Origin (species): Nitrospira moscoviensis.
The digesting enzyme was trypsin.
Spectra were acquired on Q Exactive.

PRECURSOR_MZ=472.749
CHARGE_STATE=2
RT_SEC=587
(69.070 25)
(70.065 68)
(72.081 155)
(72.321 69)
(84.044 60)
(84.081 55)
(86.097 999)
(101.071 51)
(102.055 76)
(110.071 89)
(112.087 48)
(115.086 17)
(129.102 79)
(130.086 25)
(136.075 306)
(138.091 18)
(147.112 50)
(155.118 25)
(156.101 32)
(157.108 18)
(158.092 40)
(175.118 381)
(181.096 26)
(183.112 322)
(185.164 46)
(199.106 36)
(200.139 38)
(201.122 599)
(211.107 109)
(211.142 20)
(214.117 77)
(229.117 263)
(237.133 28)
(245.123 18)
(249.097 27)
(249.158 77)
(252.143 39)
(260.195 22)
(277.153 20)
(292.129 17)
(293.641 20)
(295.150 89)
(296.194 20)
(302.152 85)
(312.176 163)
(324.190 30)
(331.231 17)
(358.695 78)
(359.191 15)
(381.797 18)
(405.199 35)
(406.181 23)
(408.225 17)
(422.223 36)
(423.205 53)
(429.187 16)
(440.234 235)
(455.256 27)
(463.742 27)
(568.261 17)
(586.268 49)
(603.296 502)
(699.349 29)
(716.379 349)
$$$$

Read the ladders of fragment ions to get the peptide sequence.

For the precursor at m/z 472.749 in charge state 2+, the neutral mass is 943.483 Da.

From the C-terminus, the y series, with water plus one proton (19.018) as its origin:
y1 175.118: +156.100 = R
y2 312.176: +137.058 = H
y3 440.234: +128.058 = Q
y4 603.296: +163.062 = Y
y5 716.379: +113.083 = L/I
Subtract the last y ion from the whole peptide (MH+): 228.11 = a gap that may be D + L/I, or E + V, or M + P (this step gives no order)

That gives <228.11>LYQHR; these steps do not settle the rest. Read L as L or I.

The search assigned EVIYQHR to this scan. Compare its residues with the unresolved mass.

228.11 Da is EV, whose residues add up to 228.111.
Whole peptide: calculated 943.488 Da, measured 943.483.

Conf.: almost certain
Labelled peaks: 175.118 (y1), 312.176 (y2), 440.234 (y3), 603.296 (y4), 302.152 (y4²⁺), 716.379 (y5), 358.695 (y5²⁺), 408.225 (y6²⁺), 229.117 (b2), 157.108 (y1-H2O), 158.092 (y1-NH3), 295.150 (y2-NH3), 422.223 (y3-H2O), 423.205 (y3-NH3), 586.268 (y4-NH3), 293.641 (y4-NH3²⁺), 699.349 (y5-NH3), 211.107 (b2-H2O), 324.190 (b3-H2O), 102.055 (a1), 201.122 (a2), 463.742 (prec-H2O²⁺), 249.158 (internal-IY-CO), 277.153 (internal-IY), 292.129 (internal-YQ), 429.187 (internal-YQH), 72.081 (imm. V), 84.044 (imm. E-H2O), 86.097 (imm. L/I), 101.071 (imm. Q), 110.071 (imm. H), 112.087 (imm. R-NH3), 136.075 (imm. Y)